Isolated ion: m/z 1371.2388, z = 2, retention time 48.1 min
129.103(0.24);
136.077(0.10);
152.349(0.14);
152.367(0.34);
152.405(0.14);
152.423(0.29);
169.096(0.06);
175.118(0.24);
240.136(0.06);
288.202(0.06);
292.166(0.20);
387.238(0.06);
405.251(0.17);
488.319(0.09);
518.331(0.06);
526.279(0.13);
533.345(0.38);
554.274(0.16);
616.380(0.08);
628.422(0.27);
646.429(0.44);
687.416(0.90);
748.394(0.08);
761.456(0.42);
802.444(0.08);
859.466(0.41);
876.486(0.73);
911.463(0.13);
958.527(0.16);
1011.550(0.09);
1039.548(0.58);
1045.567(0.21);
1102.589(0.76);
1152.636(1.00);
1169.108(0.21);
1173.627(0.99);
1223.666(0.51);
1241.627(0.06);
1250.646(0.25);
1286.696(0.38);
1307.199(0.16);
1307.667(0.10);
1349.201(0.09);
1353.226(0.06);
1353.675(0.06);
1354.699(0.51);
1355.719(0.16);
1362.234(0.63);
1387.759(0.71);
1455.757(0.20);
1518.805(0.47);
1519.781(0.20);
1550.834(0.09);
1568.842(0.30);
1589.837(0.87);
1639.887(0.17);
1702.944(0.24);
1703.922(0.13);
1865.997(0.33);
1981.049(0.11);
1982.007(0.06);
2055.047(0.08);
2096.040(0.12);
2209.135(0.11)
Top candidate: KLYKIDDYIAMTIAGSVGDAQSLIR [99%]
Modifications: none | Precursor mass error: +5.9 ppm | Explained intensity: 83% | Bond coverage: 23 of 24 | Source protein: Proteasome subunit beta (psmB, Q6LZD4) | Protein's organism: Methanococcus maripaludis | Order taken from the database: S22-L23
Explained peaks: b9+ 1152.64 | y12+ 1173.63 | y6+ 687.42 | y16+ 1589.84 | y11+ 1102.59 | b7+ 876.49 | y14+ 1387.76 | precursor-H2O++ 1362.23 | b8+ 1039.55 | b10+ 1223.67 | b11+ 1354.70 | y15+ 1518.81 | b5+ 646.43 | b6+ 761.46 | y8+ 859.47 | b4+ 533.35 | y13+ 1286.70 | y18+ 1866.00 | b13+ 1568.84 | b5-H2O+ 628.42 | y23++ 1250.65 | y1+ 175.12 | y22++ 1169.11 | y10+ 1045.57 | int. YK 292.17 | b12+ 1455.76 | b3+ 405.25 | b14+ 1639.89 | y9+ 958.53 | y24++ 1307.20 | y20+ 2096.04 | y21+ 2209.14 | Imm-Y 136.08 | b13-H2O+ 1550.83 | y4+ 488.32 | a8+ 1011.55 | y7+ 802.44 | b19+ 2055.05 | y5+ 616.38 | y23-H2O++ 1241.63 | int. LYKI 518.33 | y2+ 288.20 | b3-H2O+ 387.24

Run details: The study's record names Nitratidesulfovibrio vulgaris str. Hildenborough and Methanococcus maripaludis S2. Sample details: treatment: monoculture; material: whole cells; medium: CCMA medium, anaerobic, 37 °C; time: stationary phase. Enzymatic digestion was performed using trypsin. The peptide ions were fragmented by HCD; the mass spectrometer was Orbitrap Exploris 480.